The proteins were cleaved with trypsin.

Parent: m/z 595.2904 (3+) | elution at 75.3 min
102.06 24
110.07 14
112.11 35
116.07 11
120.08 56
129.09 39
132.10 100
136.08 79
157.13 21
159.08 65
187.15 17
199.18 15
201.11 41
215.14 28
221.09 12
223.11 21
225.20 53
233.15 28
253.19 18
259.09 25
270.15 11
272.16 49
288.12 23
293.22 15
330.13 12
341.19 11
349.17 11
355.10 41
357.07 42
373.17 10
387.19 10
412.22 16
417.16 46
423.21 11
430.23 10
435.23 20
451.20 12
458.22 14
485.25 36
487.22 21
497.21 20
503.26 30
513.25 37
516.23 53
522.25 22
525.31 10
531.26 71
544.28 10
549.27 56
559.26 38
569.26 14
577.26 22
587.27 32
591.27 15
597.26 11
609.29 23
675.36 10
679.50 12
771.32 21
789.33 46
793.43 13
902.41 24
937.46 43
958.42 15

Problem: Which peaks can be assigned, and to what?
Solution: 132.10: y1; 233.15: y2; 159.08: b2; 288.12: b3; 417.16: b4; 516.23: b5; 587.27: b6; 789.33: b8; 902.41: b9; 215.14: y2-H2O; 272.16: y3-H2O; 435.23: y4-H2O; 522.25: y5-H2O; 609.29: y6-H2O; 569.26: b6-H2O; 771.32: b8-H2O; 330.13: int AEE; 373.17: int VASD; 387.19: int EVAS; 102.06: imm. E; 136.08: imm. Y

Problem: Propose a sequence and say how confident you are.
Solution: SAEEVASDIAALSSYGTI (prob. 99%)

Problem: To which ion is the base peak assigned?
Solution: The peak at m/z 132.10 is y1: the last residue (I), charge 1+.

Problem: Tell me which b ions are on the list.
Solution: b2, b3, b4, b5, b6, b8 and b9.

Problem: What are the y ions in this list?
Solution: y1 and y2.

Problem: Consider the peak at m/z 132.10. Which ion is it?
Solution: Ion: y1. m/z: 132.10. Corresponds to the last residue (I), charge 1+.